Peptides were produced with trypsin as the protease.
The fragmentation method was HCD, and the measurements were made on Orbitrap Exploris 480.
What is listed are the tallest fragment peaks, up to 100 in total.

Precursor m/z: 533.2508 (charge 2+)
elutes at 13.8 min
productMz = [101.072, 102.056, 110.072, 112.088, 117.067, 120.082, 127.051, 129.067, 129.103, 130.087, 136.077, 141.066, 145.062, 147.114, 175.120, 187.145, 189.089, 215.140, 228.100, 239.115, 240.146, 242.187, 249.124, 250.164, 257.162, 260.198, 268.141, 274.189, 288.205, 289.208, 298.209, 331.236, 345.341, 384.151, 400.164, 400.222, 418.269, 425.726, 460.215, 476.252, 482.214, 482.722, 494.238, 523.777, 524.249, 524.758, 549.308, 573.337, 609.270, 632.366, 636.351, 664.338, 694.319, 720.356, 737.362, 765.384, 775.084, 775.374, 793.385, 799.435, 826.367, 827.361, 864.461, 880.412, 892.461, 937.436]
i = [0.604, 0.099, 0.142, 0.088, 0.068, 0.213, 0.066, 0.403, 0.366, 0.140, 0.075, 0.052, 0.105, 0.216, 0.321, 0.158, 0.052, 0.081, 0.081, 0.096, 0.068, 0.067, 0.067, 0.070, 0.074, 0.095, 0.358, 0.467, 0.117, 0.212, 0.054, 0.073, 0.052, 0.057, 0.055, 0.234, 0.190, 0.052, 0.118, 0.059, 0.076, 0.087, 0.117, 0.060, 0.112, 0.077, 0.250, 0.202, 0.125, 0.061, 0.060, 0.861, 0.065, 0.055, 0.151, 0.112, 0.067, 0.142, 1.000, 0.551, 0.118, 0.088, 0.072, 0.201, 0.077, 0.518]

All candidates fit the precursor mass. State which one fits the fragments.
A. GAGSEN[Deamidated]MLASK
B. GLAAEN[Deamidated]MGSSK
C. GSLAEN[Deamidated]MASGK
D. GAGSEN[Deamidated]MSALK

D, that is, GAGSEN[Deamidated]MSALK.

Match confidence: secure, 99%
Annotated peaks: 147.114 = y1+, 260.198 = y2+, 331.236 = y3+, 418.269 = y4+, 549.308 = y5+, 664.338 = y6+, 793.385 = y7+, 880.412 = y8+, 937.436 = y9+, 129.067 = b2+, 129.103 = y1-H2O+, 130.087 = y1-NH3+, 242.187 = y2-H2O+, 775.374 = y7-H2O+, 460.215 = y9-H2O++, 384.151 = b5-H2O+, 101.072 = a2+, 524.249 = parent-H2O++, 117.067 = int(GS-CO), 127.051 = int(GS-H2O), 145.062 = int(GS), 102.056 = imm. E